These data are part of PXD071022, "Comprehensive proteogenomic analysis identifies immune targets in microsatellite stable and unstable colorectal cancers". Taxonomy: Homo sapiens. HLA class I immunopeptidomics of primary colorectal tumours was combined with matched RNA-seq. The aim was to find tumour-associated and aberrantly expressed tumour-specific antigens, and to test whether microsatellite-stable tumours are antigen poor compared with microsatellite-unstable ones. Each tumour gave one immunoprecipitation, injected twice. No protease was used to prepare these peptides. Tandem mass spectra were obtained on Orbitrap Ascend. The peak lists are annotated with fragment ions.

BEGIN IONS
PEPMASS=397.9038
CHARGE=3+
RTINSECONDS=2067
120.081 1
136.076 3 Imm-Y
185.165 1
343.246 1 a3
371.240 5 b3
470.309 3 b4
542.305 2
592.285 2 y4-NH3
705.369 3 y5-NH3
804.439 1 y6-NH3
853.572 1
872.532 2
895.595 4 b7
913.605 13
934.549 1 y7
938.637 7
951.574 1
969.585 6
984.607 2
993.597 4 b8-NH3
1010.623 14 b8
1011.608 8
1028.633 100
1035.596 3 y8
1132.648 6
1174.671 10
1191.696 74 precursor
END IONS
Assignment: RTIVIRRDY
ID confidence: secure, 99%
Modifications: none; Molecular formula: C52H90N18O14; Monoisotopic mass: 1190.6884 Da; Precursor error: +1.0 ppm; Intensity explained: 42%; Backbone bonds with an ion: 6 of 8; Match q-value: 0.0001; Protein: Small ribosomal subunit protein uS17 (RPS11, P62280); Organism: Homo sapiens; Order taken from the database: I5-R7